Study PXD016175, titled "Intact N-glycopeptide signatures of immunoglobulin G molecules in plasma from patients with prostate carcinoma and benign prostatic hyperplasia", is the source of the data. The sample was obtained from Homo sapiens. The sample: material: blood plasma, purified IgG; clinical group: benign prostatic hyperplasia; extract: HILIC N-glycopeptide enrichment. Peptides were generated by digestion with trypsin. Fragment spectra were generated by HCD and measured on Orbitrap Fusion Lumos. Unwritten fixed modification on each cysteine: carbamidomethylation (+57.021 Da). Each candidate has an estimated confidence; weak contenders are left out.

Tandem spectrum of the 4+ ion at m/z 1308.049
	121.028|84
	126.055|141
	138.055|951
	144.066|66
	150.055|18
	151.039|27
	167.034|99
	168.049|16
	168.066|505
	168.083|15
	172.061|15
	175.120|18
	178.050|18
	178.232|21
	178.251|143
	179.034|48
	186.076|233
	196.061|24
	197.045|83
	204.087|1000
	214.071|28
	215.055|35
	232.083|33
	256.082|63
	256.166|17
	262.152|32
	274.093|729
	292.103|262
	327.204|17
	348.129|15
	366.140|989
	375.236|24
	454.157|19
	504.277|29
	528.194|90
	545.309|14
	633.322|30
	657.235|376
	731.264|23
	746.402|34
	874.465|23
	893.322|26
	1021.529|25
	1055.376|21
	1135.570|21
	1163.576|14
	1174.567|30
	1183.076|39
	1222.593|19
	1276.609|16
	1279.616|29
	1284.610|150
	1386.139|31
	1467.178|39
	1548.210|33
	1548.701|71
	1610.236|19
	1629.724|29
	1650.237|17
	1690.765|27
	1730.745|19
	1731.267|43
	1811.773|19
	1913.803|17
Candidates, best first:
  AALAAFNAQNNGSNFQLEEISR plus an N-glycan near 2864 Da; its composition is open | 0.90
What each peak is: 138.055 (oxonium HexNAc fragment), 144.066 (oxonium HexNAc fragment), 168.066 (oxonium HexNAc-2H2O), 175.120 (y1+), 186.076 (oxonium HexNAc-H2O), 204.087 (oxonium HexNAc), 256.166 (b3+), 262.152 (y2+), 327.204 (b4+), 366.140 (oxonium HexHexNAc), 375.236 (y3+), 504.277 (y4+), 528.194 (oxonium Hex2HexNAc), 545.309 (b6+), 633.322 (y5+), 746.402 (y6+), 874.465 (y7+), 1021.529 (y8+), 1135.570 (y9+), 1183.076 (Y0++), 1222.593 (y10+), 1279.616 (y11+), 1284.610 (Y1++), 1386.139 (Y2++), 1467.178 (Y3++), 1548.210 (Y4++), 1548.701 (Y4++ M+1)